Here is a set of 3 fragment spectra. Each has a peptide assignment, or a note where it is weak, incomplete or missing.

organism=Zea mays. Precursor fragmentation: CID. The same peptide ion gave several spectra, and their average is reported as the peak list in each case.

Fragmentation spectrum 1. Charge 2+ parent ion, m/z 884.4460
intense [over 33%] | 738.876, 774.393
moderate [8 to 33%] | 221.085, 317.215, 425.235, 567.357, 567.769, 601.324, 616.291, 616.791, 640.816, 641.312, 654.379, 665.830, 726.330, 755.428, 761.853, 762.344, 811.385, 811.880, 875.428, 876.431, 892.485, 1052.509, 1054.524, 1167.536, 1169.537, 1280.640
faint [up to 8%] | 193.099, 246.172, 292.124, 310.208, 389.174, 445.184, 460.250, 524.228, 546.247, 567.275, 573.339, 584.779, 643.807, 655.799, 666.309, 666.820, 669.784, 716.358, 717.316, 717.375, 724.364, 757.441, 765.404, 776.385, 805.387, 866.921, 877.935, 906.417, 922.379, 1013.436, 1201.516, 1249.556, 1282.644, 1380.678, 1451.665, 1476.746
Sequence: GYAPVLDC(+57.02)HTSHIAVK
Assignment confidence: near certain
Fragment assignments: a2 at 193.099, b2 at 221.085, y2 at 246.172, b3 at 292.124, internal-PVL at 310.208, y3 at 317.215, b4 at 389.174, internal-PVLD at 425.235, y5 at 567.357, a6 at 573.339, b6 at 601.324, y11++ at 640.816, y11++ isotope at 641.312, y6 at 654.379, b12++ at 669.784, b7 at 716.358, b13-H2O++ at 717.316, b13++ at 726.330, y13++ at 738.876, y7 at 755.428, b14++ at 761.853, b14++ isotope at 762.344, y14-H2O++ at 765.404, y14++ at 774.393, b15++ at 811.385, b15++ isotope at 811.880, p-H2O++ at 875.428, y8 at 892.485, b9 at 1013.436, y9 at 1052.509, y10 at 1167.536, b11 at 1201.516, y11 at 1280.640, b13 at 1451.665, y13 at 1476.746

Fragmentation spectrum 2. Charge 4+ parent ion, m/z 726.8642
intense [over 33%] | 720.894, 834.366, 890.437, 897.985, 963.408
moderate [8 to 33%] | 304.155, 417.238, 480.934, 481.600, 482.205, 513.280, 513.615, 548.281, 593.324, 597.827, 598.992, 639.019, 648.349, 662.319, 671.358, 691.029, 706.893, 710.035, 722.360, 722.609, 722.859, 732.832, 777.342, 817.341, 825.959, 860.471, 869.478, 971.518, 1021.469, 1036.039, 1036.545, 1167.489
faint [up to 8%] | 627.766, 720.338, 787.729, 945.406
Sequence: KVGYNPDK(+42.01)IHFVPISGFEGDNMIER
Assignment confidence: toss-up
Other contenders: K(+42.01)VGYNPDKIHFVPISGFEGDNMIER - toss-up
The doubt is over which residue is modified.
Fragment assignments (first sequence): y2 at 304.155, y3 at 417.238, b12+++ at 480.934, y8++ at 482.205, b13+++ at 513.280, b13+++ isotope at 513.615, y4 at 548.281, b10++ at 597.827, b16+++ at 598.992, y11++ at 627.766, y5 at 662.319, b11++ at 671.358, b18+++ at 691.029, b19+++ at 710.035, b12++ at 720.894, p-H2O++++ at 722.360, p-NH3++++ at 722.609, p-NH3++++ isotope at 722.859, y13++ at 732.832, y6 at 777.342, y7-NH3 at 817.341, b14++ at 825.959, y7 at 834.366, b15-H2O++ at 860.471, b15++ at 869.478, b16++ at 897.985, y8-H2O at 945.406, y8 at 963.408, b17++ at 971.518, b18++ at 1036.039, b18++ isotope at 1036.545, y10 at 1167.489

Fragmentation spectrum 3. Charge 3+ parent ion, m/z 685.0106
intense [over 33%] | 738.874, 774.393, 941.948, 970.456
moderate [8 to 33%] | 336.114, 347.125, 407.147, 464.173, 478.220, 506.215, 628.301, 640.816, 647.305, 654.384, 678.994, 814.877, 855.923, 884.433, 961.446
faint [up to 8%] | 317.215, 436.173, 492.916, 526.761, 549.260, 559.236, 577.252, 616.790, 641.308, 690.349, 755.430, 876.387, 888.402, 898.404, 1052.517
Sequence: IGN(+0.98)GYAPVLDC(+57.02)HTSHIAVK
Assignment confidence: near certain
Fragment assignments: y3 at 317.215, internal-N(+0.98)GY at 336.114, internal-N(+0.98)GYA at 407.147, a5 at 478.220, b5 at 506.215, y9++ at 526.761, a6 at 549.260, b6 at 577.252, y17+++ at 628.301, y11++ at 640.816, y11++ isotope at 641.308, y18+++ at 647.305, y6 at 654.384, p-H2O+++ at 678.994, y12++ at 690.349, y13++ at 738.874, y7 at 755.430, y14++ at 774.393, y15++ at 855.923, y16++ at 884.433, y17++ at 941.948, y18-H2O++ at 961.446, y18++ at 970.456, y9 at 1052.517